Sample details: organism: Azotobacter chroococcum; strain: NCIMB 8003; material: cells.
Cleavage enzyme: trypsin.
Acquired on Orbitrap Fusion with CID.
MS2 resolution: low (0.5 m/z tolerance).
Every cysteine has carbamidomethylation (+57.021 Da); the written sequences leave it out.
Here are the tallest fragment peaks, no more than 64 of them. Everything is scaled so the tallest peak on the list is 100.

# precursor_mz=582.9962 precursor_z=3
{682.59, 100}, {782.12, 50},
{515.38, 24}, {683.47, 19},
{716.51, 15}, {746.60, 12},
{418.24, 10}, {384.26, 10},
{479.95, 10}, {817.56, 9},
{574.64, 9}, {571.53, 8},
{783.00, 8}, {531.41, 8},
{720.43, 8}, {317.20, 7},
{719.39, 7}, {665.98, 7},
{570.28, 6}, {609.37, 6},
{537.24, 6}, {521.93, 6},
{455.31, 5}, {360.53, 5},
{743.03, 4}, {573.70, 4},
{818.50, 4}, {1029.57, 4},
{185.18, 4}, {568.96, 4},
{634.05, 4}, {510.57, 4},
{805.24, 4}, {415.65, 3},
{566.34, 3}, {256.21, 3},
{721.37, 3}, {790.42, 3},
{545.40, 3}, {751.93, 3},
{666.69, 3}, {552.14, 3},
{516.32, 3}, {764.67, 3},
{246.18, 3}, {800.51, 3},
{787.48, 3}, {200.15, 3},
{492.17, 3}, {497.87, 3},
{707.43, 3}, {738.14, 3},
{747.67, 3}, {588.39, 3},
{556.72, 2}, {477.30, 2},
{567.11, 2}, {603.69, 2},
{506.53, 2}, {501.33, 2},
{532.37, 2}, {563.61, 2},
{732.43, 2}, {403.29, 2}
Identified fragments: 477.30: y8^2, 634.05: y11^2 +ALE, 746.60: y13^2 +QP, 782.12: y14^2 +A, 817.56: y15^2 +A, 185.18: b2 +LA, 256.21: b3 +A, 384.26: b4 +Q, 568.96: b11^2, 682.59: y12^2 or y6
Best hit: LAAQPALEDRAPLPER, probability 99%
PTMs: none; Precursor mass error: +13.9 ppm; Bond coverage: 7 of 15; Precursor neutral mass: 1745.967 Da; Residues the ladder does not order: A6-E8, D9-A11, P12-R16